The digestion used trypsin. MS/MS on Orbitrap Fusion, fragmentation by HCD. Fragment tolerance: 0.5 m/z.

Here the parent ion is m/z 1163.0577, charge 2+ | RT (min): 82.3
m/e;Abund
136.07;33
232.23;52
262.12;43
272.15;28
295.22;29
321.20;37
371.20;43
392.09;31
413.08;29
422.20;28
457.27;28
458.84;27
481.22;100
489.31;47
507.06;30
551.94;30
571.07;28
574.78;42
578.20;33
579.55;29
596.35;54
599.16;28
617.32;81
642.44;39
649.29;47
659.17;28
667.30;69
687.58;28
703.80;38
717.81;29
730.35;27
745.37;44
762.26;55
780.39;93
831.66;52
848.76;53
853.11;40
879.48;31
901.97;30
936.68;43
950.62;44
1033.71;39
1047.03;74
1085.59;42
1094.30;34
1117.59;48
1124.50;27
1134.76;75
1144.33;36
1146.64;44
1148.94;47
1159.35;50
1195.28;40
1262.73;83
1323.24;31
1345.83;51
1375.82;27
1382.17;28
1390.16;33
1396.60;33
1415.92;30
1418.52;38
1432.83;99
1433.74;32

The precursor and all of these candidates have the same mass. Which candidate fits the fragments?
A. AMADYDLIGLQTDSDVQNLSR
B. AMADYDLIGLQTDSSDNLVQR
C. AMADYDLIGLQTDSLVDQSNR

Candidate A.

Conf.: almost certain
Matched peaks: y2 262.12 | y4 489.31 | y5 617.32 | y7 831.66 | y9 1033.71 | y10 1134.76 | y11 1262.73 | y12 1375.82 | y13 1432.83 | b6 667.30 | b7 780.39 | b9 950.62 | b4-18 371.20 | b6-18 649.29 | immonium Y 136.07 | y13+i 1433.74